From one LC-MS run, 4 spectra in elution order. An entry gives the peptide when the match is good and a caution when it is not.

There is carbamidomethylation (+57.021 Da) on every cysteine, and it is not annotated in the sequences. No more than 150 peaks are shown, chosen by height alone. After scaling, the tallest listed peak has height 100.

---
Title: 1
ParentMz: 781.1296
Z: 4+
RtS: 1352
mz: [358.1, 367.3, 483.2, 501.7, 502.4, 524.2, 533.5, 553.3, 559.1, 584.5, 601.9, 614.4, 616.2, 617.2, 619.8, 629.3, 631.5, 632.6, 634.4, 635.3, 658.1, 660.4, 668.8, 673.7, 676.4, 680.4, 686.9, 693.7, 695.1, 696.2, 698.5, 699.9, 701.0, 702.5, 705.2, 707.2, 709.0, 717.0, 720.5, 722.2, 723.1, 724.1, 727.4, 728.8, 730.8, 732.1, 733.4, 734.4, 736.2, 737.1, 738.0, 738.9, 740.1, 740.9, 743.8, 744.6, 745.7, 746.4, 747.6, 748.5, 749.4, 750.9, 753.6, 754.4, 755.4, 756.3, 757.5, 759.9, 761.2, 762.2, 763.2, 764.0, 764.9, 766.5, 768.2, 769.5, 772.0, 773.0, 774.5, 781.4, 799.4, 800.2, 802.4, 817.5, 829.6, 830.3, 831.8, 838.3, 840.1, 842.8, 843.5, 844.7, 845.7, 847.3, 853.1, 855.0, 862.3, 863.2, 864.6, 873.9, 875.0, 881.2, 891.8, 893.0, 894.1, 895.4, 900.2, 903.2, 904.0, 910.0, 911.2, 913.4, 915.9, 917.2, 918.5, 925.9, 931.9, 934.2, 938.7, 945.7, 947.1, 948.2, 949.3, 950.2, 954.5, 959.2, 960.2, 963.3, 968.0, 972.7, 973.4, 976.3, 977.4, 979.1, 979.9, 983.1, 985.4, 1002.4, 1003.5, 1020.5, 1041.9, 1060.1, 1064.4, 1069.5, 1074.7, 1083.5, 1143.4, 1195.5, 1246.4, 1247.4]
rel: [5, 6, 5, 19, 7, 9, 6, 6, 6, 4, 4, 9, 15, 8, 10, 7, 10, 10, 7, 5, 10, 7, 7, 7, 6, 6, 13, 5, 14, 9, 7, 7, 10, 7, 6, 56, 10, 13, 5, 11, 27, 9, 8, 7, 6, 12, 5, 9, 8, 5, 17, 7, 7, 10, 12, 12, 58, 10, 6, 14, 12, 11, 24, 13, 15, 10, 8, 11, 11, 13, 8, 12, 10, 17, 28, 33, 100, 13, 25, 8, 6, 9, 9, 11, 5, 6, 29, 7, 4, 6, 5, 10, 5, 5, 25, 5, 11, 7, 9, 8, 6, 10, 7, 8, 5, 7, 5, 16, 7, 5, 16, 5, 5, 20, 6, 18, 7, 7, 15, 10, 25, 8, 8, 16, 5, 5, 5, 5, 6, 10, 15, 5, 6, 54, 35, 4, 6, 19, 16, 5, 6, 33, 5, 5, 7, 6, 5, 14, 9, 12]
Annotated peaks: 501.7 = b8++, 629.3 = b5, 707.2 = y18+++, 709.0 = b12++, 733.4 = y6, 802.4 = y13++, 853.1 = y14++, 945.7 = b16++, 947.1 = y16++, 979.1 = y24+++, 1002.4 = b8, 1003.5 = b8 M+1, 1060.1 = y18++
Best hit: GKWEKPFEPESTTEQDFHVDEKTTVR as its M+1 isotope
Probability: 99%
Calculated monoisotopic mass: 3119.4836 Da; Matched intensity: 17%; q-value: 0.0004

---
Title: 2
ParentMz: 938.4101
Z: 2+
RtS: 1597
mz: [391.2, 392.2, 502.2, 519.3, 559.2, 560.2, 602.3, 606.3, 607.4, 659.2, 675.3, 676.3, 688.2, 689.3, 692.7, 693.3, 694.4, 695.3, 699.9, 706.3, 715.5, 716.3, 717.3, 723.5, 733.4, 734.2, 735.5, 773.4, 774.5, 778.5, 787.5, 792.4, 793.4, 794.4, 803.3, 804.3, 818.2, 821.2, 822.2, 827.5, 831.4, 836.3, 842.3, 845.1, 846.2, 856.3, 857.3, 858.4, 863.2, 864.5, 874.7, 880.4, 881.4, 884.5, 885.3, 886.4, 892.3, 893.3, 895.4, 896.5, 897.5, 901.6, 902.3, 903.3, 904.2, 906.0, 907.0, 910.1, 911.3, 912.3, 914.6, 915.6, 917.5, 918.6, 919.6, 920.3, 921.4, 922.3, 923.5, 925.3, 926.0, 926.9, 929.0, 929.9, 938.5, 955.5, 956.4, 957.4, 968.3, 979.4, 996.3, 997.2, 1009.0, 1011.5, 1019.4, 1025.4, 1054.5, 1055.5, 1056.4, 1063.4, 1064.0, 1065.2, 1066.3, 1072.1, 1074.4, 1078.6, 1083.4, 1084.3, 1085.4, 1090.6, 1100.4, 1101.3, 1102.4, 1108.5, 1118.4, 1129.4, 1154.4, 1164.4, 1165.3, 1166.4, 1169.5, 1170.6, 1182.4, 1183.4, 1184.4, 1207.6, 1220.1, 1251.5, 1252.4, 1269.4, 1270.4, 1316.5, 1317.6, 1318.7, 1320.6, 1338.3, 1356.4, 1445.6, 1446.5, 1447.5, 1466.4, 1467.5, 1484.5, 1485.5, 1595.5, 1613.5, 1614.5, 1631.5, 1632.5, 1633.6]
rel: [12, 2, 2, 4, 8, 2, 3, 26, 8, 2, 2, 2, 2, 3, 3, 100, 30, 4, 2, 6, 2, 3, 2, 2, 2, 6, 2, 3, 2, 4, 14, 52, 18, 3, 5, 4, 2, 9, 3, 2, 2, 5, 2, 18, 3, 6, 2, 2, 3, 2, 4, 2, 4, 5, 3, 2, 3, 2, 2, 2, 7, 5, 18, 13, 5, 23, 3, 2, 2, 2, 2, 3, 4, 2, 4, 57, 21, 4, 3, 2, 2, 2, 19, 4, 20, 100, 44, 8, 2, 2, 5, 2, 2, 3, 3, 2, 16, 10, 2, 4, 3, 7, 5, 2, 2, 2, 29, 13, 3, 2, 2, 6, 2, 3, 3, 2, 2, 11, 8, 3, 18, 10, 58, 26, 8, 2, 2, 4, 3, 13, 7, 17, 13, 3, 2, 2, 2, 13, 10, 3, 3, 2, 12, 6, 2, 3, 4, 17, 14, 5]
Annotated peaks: 391.2 = y3, 392.2 = y3 M+1, 502.2 = y4-NH3, 519.3 = y4, 559.2 = b5, 560.2 = b5 M+1, 606.3 = y5, 607.4 = y5 M+1, 675.3 = y6-H2O, 676.3 = y6-NH3, 688.2 = b6-H2O, 689.3 = b6-NH3, 693.3 = y6, 694.4 = y6 M+1, 706.3 = b6, 787.5 = y13++, 792.4 = y7, 793.4 = y7 M+1, 821.2 = b7, 822.2 = b7 M+1, 845.1 = y14++, 892.3 = a8, 902.3 = b8-H2O, 920.3 = b8, 921.4 = b8 M+1, 929.0 = prec-H2O++, 955.5 = y8, 956.4 = y8 M+1, 1054.5 = y9, 1055.5 = y9 M+1, 1065.2 = b9-H2O, 1083.4 = b9, 1084.3 = b9 M+1, 1164.4 = b10-H2O, 1165.3 = b10-H2O M+1, 1169.5 = y10, 1170.6 = y10 M+1, 1182.4 = b10, 1183.4 = b10 M+1, 1251.5 = b11-H2O, 1269.4 = b11, 1270.4 = b11 M+1, 1316.5 = y11, 1317.6 = y11 M+1, 1356.4 = b12, 1445.6 = y12, 1446.5 = y12 M+1, 1484.5 = b13, 1485.5 = b13 M+1, 1613.5 = b14-H2O, 1631.5 = b14, 1632.5 = b14 M+1
Best hit: GEDQEM(+15.99)DVYVSSQFPK as its M+1 isotope
Probability: 99%
Calculated monoisotopic mass: 1873.8040 Da; Matched intensity: 73%; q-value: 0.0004

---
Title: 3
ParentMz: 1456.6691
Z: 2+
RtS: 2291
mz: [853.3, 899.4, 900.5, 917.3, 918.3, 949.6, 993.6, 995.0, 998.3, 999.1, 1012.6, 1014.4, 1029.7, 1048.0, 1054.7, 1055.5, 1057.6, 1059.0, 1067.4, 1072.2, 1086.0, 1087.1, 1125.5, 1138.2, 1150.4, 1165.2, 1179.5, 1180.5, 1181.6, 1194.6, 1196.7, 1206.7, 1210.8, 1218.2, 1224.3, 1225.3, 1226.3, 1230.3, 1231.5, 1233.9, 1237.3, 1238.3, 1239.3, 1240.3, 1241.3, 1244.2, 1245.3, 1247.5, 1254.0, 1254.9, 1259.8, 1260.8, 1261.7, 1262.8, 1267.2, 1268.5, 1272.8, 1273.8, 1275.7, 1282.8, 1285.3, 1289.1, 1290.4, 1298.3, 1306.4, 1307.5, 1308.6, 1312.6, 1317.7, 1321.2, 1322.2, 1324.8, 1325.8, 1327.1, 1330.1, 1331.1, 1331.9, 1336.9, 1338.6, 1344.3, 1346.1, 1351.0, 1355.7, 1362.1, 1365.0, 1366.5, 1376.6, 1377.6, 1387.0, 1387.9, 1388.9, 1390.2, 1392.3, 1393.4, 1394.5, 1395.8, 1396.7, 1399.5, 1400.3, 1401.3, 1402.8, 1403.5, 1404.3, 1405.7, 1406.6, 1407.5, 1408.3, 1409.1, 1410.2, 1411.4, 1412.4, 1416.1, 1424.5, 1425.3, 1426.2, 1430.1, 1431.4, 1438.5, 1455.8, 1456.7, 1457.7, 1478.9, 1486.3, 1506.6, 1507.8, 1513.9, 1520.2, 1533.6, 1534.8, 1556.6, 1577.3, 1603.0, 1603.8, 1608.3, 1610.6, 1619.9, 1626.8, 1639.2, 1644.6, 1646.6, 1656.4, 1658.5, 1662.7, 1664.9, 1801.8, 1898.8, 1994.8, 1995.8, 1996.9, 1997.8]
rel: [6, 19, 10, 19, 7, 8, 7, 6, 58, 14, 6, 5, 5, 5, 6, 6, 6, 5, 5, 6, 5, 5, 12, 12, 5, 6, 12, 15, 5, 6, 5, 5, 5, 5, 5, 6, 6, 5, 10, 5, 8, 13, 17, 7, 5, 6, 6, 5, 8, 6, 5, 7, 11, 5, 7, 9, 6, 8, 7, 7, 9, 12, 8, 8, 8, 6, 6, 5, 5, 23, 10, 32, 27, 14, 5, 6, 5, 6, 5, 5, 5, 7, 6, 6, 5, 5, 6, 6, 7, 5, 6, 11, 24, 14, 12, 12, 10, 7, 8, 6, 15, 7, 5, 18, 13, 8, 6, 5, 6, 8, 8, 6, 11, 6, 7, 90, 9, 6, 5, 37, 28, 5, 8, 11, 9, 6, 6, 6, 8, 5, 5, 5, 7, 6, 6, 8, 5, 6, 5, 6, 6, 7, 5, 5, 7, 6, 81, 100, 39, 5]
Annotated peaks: 899.4 = b8-H2O, 900.5 = b8-H2O M+1, 917.3 = b8, 918.3 = b8 M+1, 998.3 = y19++, 1014.4 = b9, 1180.5 = y11, 1181.6 = y11 M+1, 1247.5 = b12-H2O, 1268.5 = y23++, 1506.6 = b14, 1507.8 = b14 M+1, 1534.8 = y14, 1603.8 = b15, 1898.8 = y18
Best hit: GGM(+15.99)DYTYIPPPGLQPEPGYGYAPN(+0.98)QGR
Probability: 35%
Lower-ranked matches: GGM(+15.99)DYTYIPPPGLQPEPGYGYAPNQGR as its M+1 isotope, 20%; GGM(+15.99)DYTYIPPPGLQPEPGYGYAPNQ(+0.98)GR, 5%
The extra dalton could be deamidation or an isotope peak.

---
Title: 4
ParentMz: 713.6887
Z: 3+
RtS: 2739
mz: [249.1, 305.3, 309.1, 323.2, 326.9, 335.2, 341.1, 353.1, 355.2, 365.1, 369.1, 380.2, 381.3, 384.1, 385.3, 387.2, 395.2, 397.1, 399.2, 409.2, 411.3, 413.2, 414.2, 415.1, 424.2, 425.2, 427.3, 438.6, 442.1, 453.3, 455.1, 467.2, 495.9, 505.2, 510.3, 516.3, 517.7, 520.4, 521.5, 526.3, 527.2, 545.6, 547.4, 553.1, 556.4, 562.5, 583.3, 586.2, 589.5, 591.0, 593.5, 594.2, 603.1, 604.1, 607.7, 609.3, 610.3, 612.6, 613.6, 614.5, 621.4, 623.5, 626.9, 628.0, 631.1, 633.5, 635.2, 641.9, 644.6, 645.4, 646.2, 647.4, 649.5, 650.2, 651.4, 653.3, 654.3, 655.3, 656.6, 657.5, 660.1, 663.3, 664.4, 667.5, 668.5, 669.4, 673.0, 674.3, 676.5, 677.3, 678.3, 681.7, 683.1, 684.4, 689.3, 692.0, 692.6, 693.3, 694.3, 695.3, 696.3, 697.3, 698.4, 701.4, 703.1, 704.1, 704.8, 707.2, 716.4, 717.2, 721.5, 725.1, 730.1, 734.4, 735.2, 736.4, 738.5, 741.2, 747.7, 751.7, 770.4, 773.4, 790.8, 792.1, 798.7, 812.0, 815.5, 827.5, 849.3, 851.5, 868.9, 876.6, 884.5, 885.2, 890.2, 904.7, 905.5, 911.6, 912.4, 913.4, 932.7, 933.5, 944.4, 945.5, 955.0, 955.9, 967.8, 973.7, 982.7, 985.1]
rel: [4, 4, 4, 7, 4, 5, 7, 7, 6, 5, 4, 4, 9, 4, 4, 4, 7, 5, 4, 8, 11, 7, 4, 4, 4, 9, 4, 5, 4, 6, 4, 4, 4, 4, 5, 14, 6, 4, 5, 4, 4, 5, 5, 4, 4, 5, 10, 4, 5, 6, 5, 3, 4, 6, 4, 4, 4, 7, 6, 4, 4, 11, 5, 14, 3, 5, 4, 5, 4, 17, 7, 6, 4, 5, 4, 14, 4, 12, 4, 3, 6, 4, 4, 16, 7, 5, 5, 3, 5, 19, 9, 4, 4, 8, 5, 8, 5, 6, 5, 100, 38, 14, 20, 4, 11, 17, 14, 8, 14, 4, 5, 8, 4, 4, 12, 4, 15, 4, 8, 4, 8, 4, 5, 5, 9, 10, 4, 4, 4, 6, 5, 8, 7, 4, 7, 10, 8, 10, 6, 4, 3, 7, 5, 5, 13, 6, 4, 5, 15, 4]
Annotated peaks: 516.3 = y4, 628.0 = y10++, 645.4 = y5, 655.3 = b10++, 698.4 = y6-H2O, 703.1 = b11-H2O++, 716.4 = y6, 738.5 = b12-H2O++, 812.0 = b13++, 884.5 = b7, 955.0 = y15++, 982.7 = b16++
Best hit: TKYSLQYYM(+15.99)DLAEELVR as its M+1 isotope
Probability: 99%
Calculated monoisotopic mass: 2137.0402 Da; Matched intensity: 15%; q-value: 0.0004; Protein match: Pyruvate carboxylase (PC, A0A5F5PVH8); Species: Equus caballus

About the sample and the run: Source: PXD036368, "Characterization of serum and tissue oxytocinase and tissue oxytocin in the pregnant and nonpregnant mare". Organism: Equus caballus. Peptides were produced with trypsin as the protease. Mass spectrometer used: Orbitrap Fusion. Fragment m/z values are accurate only to about 0.5.